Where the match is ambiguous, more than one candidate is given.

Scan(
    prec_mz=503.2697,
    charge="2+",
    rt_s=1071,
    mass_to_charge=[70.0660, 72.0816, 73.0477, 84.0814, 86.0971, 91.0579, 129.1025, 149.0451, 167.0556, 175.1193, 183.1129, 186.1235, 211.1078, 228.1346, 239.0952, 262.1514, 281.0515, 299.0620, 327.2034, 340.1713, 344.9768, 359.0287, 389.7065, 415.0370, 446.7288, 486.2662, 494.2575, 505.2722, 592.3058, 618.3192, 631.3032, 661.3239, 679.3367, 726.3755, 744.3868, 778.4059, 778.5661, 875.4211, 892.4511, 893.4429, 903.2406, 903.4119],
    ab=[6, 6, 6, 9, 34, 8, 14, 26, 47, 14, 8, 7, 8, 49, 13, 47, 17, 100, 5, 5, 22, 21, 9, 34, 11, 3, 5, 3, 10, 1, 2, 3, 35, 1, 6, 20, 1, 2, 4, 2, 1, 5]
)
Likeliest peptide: LNVSSKDSR
Confidence: 99%
Runners-up: n/a
Molecular formula: C40H72N14O16 | Calculated monoisotopic mass: 1004.5251 Da | Mass error: -0.2 ppm | Matched intensity: 45% | Cleavages seen: 7 of 8 | Source protein: Transcriptional regulator ATRX (Atrx, Q61687) | Residues: 555-563 | Precursor neutral mass: 1004.525 Da | Residues whose order the peaks leave open: K6-D7
Annotation: {"228.13": "b2+", "262.15": "y2+", "679.34": "y6+", "86.10": "immonium L/I", "778.41": "y7+", "175.12": "y1+", "446.73": "y8++", "592.31": "y5+", "84.08": "immonium K-NH3", "389.71": "y7++", "211.11": "b2-NH3+", "72.08": "immonium V", "744.39": "b7+", "340.17": "y6++", "327.20": "b3+", "892.45": "y8+", "505.27": "y4+", "661.32": "y6-H2O+", "875.42": "y8-NH3+", "726.38": "b7-H2O+"}

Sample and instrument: Taxonomy: Mus musculus. Experimental condition: material: nuclear extract; extract: GFP-trap immunoprecipitate. Proteins were digested with trypsin. Run on Q Exactive HF-X, fragmented with HCD.